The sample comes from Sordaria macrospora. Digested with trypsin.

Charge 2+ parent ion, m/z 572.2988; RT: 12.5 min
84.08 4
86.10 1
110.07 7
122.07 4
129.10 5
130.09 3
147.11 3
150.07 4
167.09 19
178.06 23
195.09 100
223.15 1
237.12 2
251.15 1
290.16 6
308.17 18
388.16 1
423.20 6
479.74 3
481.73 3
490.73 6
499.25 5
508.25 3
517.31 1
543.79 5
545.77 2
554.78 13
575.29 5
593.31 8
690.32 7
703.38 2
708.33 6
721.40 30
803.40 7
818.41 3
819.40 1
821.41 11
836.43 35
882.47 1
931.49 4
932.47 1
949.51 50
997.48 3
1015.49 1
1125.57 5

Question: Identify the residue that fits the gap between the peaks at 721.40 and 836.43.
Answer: The residue mass of aspartate (D) is 115.03, which matches the gap of 115.03.

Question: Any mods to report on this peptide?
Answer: Negative.

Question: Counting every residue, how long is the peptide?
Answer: Length: 10 residues.

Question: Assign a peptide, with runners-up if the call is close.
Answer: GHLDGFRVDK
Chance of being right: 99%

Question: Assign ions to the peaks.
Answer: 84.08: imm(K-NH3), 86.10: imm(L/I), 110.07: imm(H), 129.10: y1-H2O, 130.09: y1-NH3, 147.11: y1, 167.09: a2, 195.09: b2, 223.15: internal HL-CO, 251.15: internal HL, 290.16: b3-H2O, 308.17: b3, 423.20: b4, 490.73: b9-NH3^2, 499.25: b9^2, 517.31: y4, 543.79: y9^2, 721.40: y6, 818.41: y7-H2O, 819.40: y7-NH3, 836.43: y7, 931.49: y8-H2O, 949.51: y8, 997.48: b9

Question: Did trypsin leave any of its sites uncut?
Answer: 1 altogether: after R7.